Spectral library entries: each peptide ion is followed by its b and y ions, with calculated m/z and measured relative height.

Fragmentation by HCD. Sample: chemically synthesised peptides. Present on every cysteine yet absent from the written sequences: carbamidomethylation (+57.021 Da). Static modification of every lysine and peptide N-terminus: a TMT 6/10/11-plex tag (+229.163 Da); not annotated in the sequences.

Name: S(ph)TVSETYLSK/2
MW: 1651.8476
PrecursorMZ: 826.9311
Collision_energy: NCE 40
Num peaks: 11
376.276 80 y1
397.169 19 b1
463.308 100 y2
576.392 52 y3
597.285 5 b3
739.455 29 y4
840.503 23 y5
969.545 11 y6
1056.578 24 y7
1155.646 5 y8
1256.694 5 y9

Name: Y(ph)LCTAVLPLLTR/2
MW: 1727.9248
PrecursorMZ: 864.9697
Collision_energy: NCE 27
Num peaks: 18
175.119 28 y1
276.167 12 y2
389.251 14 y3
473.200 31 b1
586.284 21 b2
599.388 100 y5
712.472 57 y6
746.315 15 b3
811.540 21 y7
882.577 25 y8
918.399 16 b5
983.625 21 y9
1017.468 57 b6
1130.552 93 b7
1143.655 10 y10
1256.740 21 y11
1340.689 8 b9
1453.773 11 b10

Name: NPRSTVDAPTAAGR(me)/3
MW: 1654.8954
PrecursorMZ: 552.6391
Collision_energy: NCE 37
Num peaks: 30
189.135 19 y1
245.143 2 y5 2+
246.156 2 y2
293.669 16 y6 2+
299.187 10 b3 2+
317.193 4 y3
329.188 1 y7 2+
342.703 3 b4 2+
344.213 25 b1
388.230 9 y4
393.227 6 b5 2+
441.266 1 b2
442.761 3 b6 2+
489.278 13 y5
500.275 100 b7 2+
535.793 23 b8 2+
584.320 5 b9 2+
586.331 37 y6
634.843 14 b10 2+
656.852 8 y13 2+
657.368 59 y7
670.362 10 b11 2+
705.881 5 b12 2+
734.391 10 b13 2+
772.395 16 y8
871.463 6 y9
972.511 3 y10
999.542 3 b7
1059.543 4 y11
1070.579 2 b8

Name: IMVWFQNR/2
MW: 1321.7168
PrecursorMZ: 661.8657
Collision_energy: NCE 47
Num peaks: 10
175.119 51 y1
289.162 8 y2
343.254 71 b1
474.295 100 b2
564.289 9 y4
573.363 76 b3
750.368 11 y5
759.443 20 b4
849.437 4 y6
980.477 10 y7

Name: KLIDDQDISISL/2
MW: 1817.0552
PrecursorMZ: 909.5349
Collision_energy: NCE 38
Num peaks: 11
132.102 1 y1
219.134 6 y2
586.358 6 b6 2+
587.428 4 b1
643.871 100 b7 2+
700.414 15 b8 2+
743.930 17 b9 2+
813.596 2 b3
928.623 3 b4
1043.650 3 b5
1286.736 7 b7